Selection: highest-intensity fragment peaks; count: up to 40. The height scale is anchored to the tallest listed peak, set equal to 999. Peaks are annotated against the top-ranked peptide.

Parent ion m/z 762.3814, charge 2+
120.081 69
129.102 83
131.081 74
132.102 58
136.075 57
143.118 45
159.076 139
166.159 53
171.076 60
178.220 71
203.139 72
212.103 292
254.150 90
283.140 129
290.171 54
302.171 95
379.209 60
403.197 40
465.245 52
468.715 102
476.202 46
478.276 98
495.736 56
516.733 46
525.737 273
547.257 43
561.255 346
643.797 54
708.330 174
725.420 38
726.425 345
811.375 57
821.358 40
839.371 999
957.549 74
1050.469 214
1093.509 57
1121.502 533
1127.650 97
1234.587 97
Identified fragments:
132.10 y1 +L
203.14 y2 +A
290.17 y3 +S
379.21 b4
478.28 b5 +V
708.33 b7 +DD
839.37 b8 +M
468.72 b9^2+ +P
1050.47 b10 +N
525.74 b10^2+
1121.50 b11 +A
561.26 b11^2+
1234.59 b12 +L
821.36 b8-18
516.73 b10-18^2+
143.12 a2
811.38 a8
1093.51 a11
131.08 int. SA-28
159.08 int. SA
212.10 int. PN
283.14 int. PNA
Ranking:
1) AVAHVDDMPNALSAL [very strong]
Formula: C65H106N18O22S | Intensity explained: 74% | Backbone bonds with an ion: 10 of 14 | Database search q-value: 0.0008 | Protein match: Hemoglobin subunit alpha (HBA1, P69905) | Location: 70-84 | Species: Homo sapiens | Precursor neutral mass: 1522.748 Da

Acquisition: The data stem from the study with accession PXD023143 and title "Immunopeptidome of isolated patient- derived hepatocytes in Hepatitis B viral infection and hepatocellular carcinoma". Taxon: Homo sapiens. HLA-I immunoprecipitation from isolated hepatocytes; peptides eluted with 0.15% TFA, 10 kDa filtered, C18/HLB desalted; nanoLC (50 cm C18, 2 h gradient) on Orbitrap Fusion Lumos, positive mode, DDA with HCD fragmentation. Sample conditions: extract: HLA-I bound peptides (immunoprecipitation). Keep in mind that nobody digested this sample with a protease before measuring it. Spectra were acquired by HCD fragmentation; the instrument was Orbitrap Fusion Lumos.